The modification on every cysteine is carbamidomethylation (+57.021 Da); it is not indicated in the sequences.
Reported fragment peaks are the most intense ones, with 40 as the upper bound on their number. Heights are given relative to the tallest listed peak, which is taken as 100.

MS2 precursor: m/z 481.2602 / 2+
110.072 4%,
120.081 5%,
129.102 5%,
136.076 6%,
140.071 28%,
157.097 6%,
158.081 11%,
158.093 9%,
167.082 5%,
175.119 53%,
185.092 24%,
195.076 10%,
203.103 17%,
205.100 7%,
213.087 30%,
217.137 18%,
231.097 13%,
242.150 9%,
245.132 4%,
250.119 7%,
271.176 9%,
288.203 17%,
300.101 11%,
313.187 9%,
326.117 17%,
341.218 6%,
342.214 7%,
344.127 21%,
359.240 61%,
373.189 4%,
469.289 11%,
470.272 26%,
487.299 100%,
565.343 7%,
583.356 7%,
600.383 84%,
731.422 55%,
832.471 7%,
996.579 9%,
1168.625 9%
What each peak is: y1 at 175.119 | y2 at 288.203 | y3 at 359.240 | y4 at 487.299 | y5 at 600.383 | y6 at 731.422 | y7 at 832.471 | b2 at 231.097 | y1-NH3 at 158.093 | y2-NH3 at 271.176 | y3-NH3 at 342.214 | y4-H2O at 469.289 | y4-NH3 at 470.272 | y5-NH3 at 583.356 | b2-H2O at 213.087 | b3-H2O at 344.127 | a2 at 203.103 | internal ML-CO at 217.137 | internal LQ at 242.150 | internal ML at 245.132 | internal LQA at 313.187 | internal MLQ at 373.189
Proposed peptide: ETMLQALR, probability 0.99
Mods: none; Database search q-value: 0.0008

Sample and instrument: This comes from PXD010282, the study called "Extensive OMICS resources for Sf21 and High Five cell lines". Species listed for the study: Spodoptera frugiperda and Trichoplusia ni. Conditions of this sample: strain: Sf21; material: cells; extract: tryptic peptides, high pH reversed-phase prefractionated; method: MaxQuant Andromeda peak list, HCD FTMS. Digest: trypsin. Note that fragments of known charge are reported as if singly charged.